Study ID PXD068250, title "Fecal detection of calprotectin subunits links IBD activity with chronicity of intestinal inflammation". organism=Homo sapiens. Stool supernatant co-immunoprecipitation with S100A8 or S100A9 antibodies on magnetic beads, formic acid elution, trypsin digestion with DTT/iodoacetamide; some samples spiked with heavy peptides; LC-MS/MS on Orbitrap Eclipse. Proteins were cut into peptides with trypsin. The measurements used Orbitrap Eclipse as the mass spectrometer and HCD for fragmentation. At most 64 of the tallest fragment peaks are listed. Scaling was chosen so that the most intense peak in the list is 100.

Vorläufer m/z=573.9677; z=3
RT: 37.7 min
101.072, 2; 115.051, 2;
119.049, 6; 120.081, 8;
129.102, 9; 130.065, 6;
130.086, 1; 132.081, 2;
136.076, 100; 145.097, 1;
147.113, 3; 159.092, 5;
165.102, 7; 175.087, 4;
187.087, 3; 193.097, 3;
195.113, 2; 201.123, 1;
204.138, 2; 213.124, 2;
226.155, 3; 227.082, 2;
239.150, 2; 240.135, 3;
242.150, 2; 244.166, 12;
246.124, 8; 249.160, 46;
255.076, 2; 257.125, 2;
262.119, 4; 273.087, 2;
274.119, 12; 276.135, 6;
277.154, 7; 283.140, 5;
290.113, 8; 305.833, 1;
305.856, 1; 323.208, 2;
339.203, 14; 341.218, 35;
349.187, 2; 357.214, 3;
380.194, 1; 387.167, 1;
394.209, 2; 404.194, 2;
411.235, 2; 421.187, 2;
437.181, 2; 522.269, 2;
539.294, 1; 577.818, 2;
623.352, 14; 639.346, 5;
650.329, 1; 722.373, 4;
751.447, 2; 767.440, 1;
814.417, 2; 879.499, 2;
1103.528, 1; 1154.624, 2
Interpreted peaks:
ion	m/z
y1	147.113
y2	244.166
y3	341.218
y6	623.352
y7	751.447
y8	879.499
y12++	722.373
b2	277.154
y1-H2O	129.102
y1-NH3	130.086
y2-H2O	226.155
y3-H2O	323.208
a2	249.160
int(PP)	195.113
int(LS)	201.123
int(SW-CO)	246.124
int(QQ)	257.125
int(SW)	274.119
int(PGQ)	283.140
int(PGQP)	380.194
int(QKPG)	411.235
int(SWY)	437.181
imm(Q)	101.072
imm(Y)	136.076
imm(W)	159.092
Peptide call: YLSWYQQKPGQPPK (very high)
Mods: none
Chemical formula: C82H118N20O21
Matched intensity: 70%
Neutral mass: 1718.881 Da
Cleavage: one end was not made by the enzyme
Order not shown by the fragments: Y1-L2, S3-Q6, P9-Q11